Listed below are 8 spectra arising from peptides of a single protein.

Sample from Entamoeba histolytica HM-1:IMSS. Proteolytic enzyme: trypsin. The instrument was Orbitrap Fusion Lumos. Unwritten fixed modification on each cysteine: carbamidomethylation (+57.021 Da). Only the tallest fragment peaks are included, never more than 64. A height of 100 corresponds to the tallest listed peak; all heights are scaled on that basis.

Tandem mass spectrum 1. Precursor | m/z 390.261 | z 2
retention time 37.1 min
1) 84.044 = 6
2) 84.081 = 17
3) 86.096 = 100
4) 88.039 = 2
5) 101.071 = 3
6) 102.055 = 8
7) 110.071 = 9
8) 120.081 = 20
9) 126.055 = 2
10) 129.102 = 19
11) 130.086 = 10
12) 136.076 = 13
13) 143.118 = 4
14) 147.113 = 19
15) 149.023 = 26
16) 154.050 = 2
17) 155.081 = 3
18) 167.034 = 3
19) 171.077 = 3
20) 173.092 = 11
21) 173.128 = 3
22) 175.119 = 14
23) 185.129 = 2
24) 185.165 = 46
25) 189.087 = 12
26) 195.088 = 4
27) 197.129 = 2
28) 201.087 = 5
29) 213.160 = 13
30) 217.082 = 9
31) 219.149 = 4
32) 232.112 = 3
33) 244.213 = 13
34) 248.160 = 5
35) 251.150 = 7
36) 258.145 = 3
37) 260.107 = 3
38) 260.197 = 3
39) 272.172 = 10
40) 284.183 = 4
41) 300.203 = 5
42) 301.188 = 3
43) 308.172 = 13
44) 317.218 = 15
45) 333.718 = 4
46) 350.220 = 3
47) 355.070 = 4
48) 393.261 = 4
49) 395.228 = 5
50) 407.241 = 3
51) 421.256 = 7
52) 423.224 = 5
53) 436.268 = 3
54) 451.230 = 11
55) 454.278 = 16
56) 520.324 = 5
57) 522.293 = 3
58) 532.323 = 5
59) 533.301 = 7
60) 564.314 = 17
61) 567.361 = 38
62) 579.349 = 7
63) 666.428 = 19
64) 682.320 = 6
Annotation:
147.113	y1
260.197	y2
317.218	y3
454.278	y4
567.361	y5
284.183	y5^2
666.428	y6
333.718	y6^2
213.160	b2
520.324	b5
129.102	y1-18
130.086	y1-17
436.268	y4-18
185.165	a2
195.088	internal-HG
251.150	internal-LH
308.172	internal-LHG
350.220	internal-VLH
407.241	internal-VLHG
421.256	internal-LHGI
84.081	immonium K-17
86.096	immonium L/I
110.071	immonium H
Sequence: LVLHGIK - very strong

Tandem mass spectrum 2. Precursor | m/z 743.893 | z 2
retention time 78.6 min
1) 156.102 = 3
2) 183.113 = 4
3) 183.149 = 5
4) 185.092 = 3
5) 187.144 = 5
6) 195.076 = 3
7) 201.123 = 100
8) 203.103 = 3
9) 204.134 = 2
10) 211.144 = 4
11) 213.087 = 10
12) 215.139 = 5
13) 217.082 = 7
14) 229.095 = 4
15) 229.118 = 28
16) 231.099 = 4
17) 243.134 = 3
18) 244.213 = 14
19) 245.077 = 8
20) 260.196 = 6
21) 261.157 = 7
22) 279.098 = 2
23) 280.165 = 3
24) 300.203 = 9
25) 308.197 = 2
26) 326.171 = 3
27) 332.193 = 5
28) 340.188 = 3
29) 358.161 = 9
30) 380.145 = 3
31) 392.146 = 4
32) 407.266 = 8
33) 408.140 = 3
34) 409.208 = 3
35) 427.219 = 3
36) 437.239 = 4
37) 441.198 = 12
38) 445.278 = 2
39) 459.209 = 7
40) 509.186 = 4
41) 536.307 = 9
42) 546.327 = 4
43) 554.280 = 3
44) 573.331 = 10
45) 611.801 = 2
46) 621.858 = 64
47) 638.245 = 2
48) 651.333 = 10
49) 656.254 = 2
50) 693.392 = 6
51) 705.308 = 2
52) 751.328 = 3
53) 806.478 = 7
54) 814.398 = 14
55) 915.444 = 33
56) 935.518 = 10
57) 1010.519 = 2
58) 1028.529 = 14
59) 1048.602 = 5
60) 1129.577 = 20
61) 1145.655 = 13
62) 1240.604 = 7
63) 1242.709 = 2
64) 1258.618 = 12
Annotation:
204.134	y2
261.157	y3
332.193	y4
445.278	y5
546.327	y6
693.392	y7
806.478	y8
935.518	y9
1048.602	y10
1145.655	y11
573.331	y11^2
1242.709	y12
621.858	y12^2
245.077	b2
217.082	a2
308.197	internal-PPI
340.188	internal-PIE
437.239	internal-EPPI
Sequence: DEPPIEIFTIAGGK - very strong
Looks chimeric with: DIETLTYDEFLK, 2+, precursor 743.87. Ions: b2 229.118, y2 260.196, b3 358.161, y3 407.266, b4 459.209, y4 536.307, y5 651.333, y6 814.398, y7 915.444, y8 1028.529, y9 1129.577, y10 1258.618

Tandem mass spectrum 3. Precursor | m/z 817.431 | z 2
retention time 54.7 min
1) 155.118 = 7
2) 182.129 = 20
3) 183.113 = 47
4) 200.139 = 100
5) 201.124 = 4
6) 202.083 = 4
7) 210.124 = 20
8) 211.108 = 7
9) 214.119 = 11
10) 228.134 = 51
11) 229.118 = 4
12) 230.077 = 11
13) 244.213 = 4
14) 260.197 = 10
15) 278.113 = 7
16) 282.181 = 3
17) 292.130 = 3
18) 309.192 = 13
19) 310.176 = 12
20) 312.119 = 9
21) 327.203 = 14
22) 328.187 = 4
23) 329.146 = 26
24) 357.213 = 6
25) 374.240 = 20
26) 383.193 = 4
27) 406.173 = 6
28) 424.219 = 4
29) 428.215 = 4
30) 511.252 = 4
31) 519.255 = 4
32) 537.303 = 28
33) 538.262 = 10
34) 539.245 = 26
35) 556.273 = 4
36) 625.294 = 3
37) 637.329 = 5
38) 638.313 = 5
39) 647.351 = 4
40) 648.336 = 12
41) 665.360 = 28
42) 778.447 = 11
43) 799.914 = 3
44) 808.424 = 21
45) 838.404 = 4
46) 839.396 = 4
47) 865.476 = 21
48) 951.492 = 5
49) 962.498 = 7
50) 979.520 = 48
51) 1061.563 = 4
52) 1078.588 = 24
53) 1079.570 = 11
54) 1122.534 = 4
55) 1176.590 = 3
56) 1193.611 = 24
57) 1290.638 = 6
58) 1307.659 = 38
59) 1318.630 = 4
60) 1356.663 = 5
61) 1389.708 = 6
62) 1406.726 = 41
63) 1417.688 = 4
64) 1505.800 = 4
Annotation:
260.197	y2
374.240	y3
537.303	y4
665.360	y5
778.447	y6
865.476	y7
979.520	y8
1078.588	y9
1193.611	y10
1307.659	y11
1406.726	y12
1505.800	y13
228.134	b2
327.203	b3
556.273	b5
357.213	y3-17
648.336	y5-17
962.498	y8-17
1061.563	y9-17
1176.590	y10-17
1290.638	y11-17
1389.708	y12-17
210.124	b2-18
211.108	b2-17
309.192	b3-18
310.176	b3-17
424.219	b4-17
538.262	b5-18
539.245	b5-17
637.329	b6-18
638.313	b6-17
838.404	b8-18
839.396	b8-17
951.492	b9-18
1356.663	b12-18
200.139	a2
808.424	p-18^2
183.113	internal-SI-18
201.124	internal-SI
202.083	internal-NS
214.119	internal-VN
230.077	internal-ND
278.113	internal-YN
292.130	internal-QY
329.146	internal-VND
406.173	internal-QYN
428.215	internal-VVND
519.255	internal-IQYN
Sequence: QVVNDVNSIQYNIK - very strong

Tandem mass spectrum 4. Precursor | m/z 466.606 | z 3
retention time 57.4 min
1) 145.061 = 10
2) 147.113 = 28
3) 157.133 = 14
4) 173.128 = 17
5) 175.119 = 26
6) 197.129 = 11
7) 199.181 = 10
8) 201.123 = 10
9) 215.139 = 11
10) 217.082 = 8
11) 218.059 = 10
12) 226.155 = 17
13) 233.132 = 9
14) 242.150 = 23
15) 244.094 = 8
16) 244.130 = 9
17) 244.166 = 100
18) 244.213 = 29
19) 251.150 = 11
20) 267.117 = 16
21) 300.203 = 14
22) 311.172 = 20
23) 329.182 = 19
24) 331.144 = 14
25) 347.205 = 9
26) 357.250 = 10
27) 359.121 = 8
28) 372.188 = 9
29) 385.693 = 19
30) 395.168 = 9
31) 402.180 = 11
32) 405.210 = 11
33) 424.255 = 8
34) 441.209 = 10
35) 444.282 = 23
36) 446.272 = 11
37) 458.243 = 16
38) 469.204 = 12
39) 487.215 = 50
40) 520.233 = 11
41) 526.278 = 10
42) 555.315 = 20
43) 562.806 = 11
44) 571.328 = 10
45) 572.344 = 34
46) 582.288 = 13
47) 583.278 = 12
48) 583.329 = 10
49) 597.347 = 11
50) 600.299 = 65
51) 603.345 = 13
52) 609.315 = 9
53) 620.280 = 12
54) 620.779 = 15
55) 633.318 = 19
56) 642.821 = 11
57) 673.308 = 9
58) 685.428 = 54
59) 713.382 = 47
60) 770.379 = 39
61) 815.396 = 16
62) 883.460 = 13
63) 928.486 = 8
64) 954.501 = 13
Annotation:
147.113	y1
244.166	y2
357.250	y3
444.282	y4
572.344	y5
685.428	y6
244.130	b2
372.188	b3
487.215	b4
600.299	b5
713.382	b6
226.155	y2-18
555.315	y5-17
469.204	b4-18
582.288	b5-18
583.278	b5-17
173.128	internal-SL-28
201.123	internal-SL
242.150	internal-IQ
244.094	internal-DQ
311.172	internal-IQS-18
329.182	internal-IQS
359.121	internal-DQD
Sequence: KDQDLIIQSLPK - very strong

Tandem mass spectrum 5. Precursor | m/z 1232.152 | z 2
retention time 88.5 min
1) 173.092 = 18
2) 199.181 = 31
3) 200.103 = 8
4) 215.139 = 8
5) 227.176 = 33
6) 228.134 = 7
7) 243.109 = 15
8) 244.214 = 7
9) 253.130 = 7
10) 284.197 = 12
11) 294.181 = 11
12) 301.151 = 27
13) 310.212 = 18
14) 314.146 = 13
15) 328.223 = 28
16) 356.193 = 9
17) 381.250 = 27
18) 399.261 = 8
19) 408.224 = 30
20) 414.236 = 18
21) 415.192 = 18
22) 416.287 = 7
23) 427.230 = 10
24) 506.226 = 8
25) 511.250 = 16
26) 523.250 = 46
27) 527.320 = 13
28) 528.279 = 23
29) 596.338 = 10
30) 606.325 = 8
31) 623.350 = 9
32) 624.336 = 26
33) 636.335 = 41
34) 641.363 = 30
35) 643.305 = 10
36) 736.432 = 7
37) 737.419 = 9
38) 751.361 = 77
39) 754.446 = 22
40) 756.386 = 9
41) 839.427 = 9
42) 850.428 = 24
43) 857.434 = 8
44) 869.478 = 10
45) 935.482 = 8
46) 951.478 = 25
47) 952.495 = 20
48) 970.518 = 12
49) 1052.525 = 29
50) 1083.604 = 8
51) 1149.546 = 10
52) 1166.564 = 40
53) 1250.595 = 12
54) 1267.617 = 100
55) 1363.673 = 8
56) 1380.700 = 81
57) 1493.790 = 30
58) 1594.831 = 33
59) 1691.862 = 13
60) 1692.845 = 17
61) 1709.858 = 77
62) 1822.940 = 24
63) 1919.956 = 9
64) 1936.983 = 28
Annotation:
294.181	y2
408.224	y3
523.250	y4
636.335	y5
751.361	y6
850.428	y7
951.478	y8
1052.525	y9
1166.564	y10
1267.617	y11
1380.700	y12
1493.790	y13
1594.831	y14
1709.858	y15
1822.940	y16
1936.983	y17
227.176	b2
328.223	b3
399.261	b4
527.320	b5
641.363	b6
754.446	b7
869.478	b8
970.518	b9
1083.604	b10
506.226	y4-17
1149.546	y10-17
1250.595	y11-17
1363.673	y12-17
1691.862	y15-18
1692.845	y15-17
1919.956	y17-17
310.212	b3-18
381.250	b4-18
623.350	b6-18
624.336	b6-17
736.432	b7-18
737.419	b7-17
199.181	a2
173.092	internal-TA
200.103	internal-AQ
215.139	internal-IT
228.134	internal-NI
243.109	internal-QN
301.151	internal-TAQ
314.146	internal-AQN
356.193	internal-QNI
414.236	internal-ITAQ
415.192	internal-TAQN
427.230	internal-AQNI
Sequence: IITAQNIDTLLTNTTVDIDNFK - very strong

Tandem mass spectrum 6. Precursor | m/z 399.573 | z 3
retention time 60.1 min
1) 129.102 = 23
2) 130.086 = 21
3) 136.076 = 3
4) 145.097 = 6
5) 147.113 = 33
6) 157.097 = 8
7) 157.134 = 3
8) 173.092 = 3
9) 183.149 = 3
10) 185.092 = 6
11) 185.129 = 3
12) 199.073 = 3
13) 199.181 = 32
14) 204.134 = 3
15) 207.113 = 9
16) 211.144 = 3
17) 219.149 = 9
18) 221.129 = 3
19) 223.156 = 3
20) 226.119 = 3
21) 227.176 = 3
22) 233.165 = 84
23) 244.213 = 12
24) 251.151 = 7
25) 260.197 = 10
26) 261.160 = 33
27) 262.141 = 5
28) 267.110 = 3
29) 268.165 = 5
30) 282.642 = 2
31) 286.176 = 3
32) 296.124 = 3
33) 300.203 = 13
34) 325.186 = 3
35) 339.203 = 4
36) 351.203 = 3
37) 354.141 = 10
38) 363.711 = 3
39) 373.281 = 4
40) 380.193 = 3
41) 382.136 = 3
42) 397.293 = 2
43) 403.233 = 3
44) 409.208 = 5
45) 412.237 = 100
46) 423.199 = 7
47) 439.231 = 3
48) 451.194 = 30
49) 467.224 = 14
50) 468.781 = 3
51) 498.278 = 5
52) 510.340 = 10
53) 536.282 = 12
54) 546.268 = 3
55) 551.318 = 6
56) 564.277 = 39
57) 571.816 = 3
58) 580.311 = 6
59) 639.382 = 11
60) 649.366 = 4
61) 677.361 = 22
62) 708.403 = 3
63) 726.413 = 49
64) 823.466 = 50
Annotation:
147.113	y1
260.197	y2
373.281	y3
510.340	y4
639.382	y5
726.413	y6
363.711	y6^2
823.466	y7
412.237	y7^2
468.781	y8^2
261.160	b2
129.102	y1-18
130.086	y1-17
708.403	y6-18
403.233	y7-18^2
233.165	a2
157.097	internal-PS-28
183.149	internal-IP-28
185.092	internal-PS
199.181	internal-LI-28
211.144	internal-IP
223.156	internal-HI-28
227.176	internal-LI
251.151	internal-HI
267.110	internal-EH
354.141	internal-SEH
380.193	internal-EHI
451.194	internal-PSEH
467.224	internal-SEHI
564.277	internal-PSEHI
677.361	internal-PSEHII
Sequence: FLIPSEHIIK - very strong

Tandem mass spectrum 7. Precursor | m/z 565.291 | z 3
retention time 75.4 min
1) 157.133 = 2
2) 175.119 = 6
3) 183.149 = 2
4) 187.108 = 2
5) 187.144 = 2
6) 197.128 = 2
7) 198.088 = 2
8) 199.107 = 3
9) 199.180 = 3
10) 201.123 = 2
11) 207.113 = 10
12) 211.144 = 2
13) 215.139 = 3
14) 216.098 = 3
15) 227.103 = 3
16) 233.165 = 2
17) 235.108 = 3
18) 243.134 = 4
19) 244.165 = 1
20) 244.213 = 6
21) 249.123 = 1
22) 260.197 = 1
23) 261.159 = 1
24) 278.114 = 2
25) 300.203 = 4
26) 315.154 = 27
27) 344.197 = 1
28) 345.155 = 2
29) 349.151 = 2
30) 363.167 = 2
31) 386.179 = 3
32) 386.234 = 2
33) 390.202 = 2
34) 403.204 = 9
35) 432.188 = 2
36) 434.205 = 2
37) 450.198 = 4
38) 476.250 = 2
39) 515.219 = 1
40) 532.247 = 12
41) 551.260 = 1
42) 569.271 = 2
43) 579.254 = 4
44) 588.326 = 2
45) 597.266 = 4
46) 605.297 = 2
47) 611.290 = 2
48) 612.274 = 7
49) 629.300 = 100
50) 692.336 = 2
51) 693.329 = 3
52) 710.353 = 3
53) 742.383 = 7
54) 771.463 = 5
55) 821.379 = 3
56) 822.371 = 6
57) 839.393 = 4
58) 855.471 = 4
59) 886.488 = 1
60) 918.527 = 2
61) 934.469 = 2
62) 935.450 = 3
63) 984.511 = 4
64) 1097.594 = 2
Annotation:
175.119	y1
403.204	y3
532.247	y4
629.300	y5
315.154	y5^2
742.383	y6
855.471	y7
984.511	y8
1097.594	y9
235.108	b2
349.151	b3
450.198	b4
597.266	b5
710.353	b6
839.393	b7
386.179	y3-17
515.219	y4-17
611.290	y5-18
612.274	y5-17
432.188	b4-18
579.254	b5-18
692.336	b6-18
693.329	b6-17
821.379	b7-18
822.371	b7-17
934.469	b8-18
935.450	b8-17
207.113	a2
569.271	a5
183.149	internal-LP-28
198.088	internal-NT-18
199.107	internal-PE-28
211.144	internal-LP
215.139	internal-IE-28
216.098	internal-NT
227.103	internal-PE
233.165	internal-FI-28
243.134	internal-IE
249.123	internal-TF
261.159	internal-FI
278.114	internal-YN
345.155	internal-NTF-18
363.167	internal-NTF
390.202	internal-FIE
476.250	internal-NTFI
Sequence: AYNTFIELLPENNR - very strong

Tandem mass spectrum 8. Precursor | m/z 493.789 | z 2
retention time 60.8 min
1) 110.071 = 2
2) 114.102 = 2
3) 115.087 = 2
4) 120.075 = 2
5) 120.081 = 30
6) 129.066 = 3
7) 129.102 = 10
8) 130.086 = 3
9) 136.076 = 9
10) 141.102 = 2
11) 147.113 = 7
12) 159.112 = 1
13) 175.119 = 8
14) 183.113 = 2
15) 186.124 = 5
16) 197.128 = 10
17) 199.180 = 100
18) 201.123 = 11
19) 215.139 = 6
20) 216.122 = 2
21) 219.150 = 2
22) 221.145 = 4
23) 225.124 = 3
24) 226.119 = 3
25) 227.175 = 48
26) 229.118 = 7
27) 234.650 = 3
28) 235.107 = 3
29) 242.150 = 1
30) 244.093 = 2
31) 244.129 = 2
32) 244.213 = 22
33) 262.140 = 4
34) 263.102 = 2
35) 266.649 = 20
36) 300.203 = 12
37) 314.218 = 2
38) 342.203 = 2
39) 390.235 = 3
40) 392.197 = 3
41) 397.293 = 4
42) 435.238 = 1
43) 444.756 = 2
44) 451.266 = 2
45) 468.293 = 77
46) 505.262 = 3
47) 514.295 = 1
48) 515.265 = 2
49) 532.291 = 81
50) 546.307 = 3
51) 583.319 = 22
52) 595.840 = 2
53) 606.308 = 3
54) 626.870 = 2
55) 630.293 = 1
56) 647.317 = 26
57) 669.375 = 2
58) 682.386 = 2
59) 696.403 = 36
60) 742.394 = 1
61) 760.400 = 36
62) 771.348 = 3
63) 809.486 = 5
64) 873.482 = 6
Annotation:
175.119	y1
435.238	y3
532.291	y4
266.649	y4^2
647.317	y5
760.400	y6
873.482	y7
227.175	b2
468.293	y4-64
515.265	y4-17
234.650	y4-64^2
583.319	y5-64
630.293	y5-17
696.403	y6-64
742.394	y6-18
809.486	y7-64
199.180	a2
201.123	internal-ID-28
229.118	internal-ID
342.203	internal-LID
Sequence: LLIDPIM(+15.99)R - very strong

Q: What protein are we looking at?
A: UDP-glucose:glycoprotein glucosyltransferase, putative (EHI_015280, C4M0W6).

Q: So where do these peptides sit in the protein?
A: AYNTFIELLPENNR (65-78), FLIPSEHIIK (343-352), LVLHGIK (694-700), QVVNDVNSIQYNIK (744-757), LLIDPIMR (758-765), KDQDLIIQSLPK (822-833), IITAQNIDTLLTNTTVDIDNFK (841-862), DEPPIEIFTIAGGK (997-1010).

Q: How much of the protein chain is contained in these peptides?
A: 101 out of 1281 residues (8%).